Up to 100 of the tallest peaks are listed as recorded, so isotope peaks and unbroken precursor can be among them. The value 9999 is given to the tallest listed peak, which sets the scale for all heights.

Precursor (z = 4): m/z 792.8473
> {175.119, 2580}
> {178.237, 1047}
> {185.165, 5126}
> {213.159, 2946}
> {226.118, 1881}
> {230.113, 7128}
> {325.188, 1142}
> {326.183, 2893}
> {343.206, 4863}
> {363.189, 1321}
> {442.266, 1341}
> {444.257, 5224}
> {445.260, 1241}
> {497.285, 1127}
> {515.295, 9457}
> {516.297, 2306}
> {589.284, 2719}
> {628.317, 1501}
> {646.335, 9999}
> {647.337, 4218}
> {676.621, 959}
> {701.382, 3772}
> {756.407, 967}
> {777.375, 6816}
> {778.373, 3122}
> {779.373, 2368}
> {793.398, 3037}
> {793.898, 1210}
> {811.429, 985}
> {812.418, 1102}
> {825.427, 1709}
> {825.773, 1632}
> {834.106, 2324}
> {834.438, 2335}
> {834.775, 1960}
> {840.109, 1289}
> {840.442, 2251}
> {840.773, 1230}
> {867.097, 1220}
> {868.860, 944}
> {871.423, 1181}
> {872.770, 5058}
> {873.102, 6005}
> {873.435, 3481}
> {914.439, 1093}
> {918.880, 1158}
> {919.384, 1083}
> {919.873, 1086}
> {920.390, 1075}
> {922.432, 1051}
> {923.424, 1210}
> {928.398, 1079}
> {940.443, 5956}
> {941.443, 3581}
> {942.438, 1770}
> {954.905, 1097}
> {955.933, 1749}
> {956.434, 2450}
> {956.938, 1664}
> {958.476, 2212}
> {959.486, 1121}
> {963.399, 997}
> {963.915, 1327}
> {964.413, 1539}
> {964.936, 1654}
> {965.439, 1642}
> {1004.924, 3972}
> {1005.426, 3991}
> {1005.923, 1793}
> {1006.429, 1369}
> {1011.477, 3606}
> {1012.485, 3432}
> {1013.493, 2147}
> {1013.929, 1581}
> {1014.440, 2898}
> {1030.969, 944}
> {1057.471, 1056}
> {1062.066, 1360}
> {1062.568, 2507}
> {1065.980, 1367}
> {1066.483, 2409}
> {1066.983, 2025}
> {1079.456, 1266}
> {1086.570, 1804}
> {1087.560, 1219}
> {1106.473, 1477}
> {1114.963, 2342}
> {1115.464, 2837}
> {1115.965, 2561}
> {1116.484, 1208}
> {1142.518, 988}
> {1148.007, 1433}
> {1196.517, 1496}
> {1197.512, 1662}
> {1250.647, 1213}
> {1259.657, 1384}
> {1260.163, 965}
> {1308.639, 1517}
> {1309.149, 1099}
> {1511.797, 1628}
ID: DKAHHPLSGS(ph)PEENSSTATMAYMMATPAR - 65%; DKAHHPLS(ph)GSPEENSSTATMAYMMATPAR - 20%
Too few site-determining ions to place the modification firmly.
Observed mass: 3167.360 Da
Matched peaks (best match):
ion	m/z
y6	646.335
y5	515.295
y7	777.375
y8	940.443
y4	444.257
y3	343.206
y6+i	647.337
b19-H2O^2+i	1005.426
b19-H2O^2	1004.924
y9	1011.477
y8+i	941.443
y9+i	1012.485
y7+i	778.373
y3-NH3	326.183
b21^2+i	1115.464
b5	589.284
y1	175.119
b21^2+2i	1115.965
b21-H3PO4^2+i	1066.483
y7+2i	779.373
b21^2	1114.963
y5+i	516.297
y9+2i	1013.493
b21-H3PO4^2+2i	1066.983
b2-H2O	226.118
b19-H2O^2+2i	1005.923
b19-H3PO4^2	964.936
b19-H3PO4^2+i	965.439
b19^2	1013.929
y6-H2O	628.317
b19-H2O^2+3i	1006.429
b21-H3PO4^2	1065.980
b20^2	1079.456
y4+i	445.260
y8-NH3	923.424
b17-H2O^2	918.880
y5-H2O	497.285
b18-NH3^2	954.905
b17-H2O^2+i	919.384
y8-H2O	922.432
b18^2	963.399
y10	1142.518
b16-NH3^2	868.860

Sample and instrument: The specimen is from Mus musculus. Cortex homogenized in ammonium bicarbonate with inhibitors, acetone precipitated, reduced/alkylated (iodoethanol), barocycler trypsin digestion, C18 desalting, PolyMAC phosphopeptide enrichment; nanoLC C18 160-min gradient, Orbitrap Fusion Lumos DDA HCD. Experimental condition: strain: C57; material: sensorimotor cortex homogenate; treatment: monomeric alpha-synuclein (control); time: 3 months post-injection; extract: phosphopeptide enrichment (PolyMAC). Proteolysis: trypsin. Setup: Orbitrap Fusion Lumos, HCD.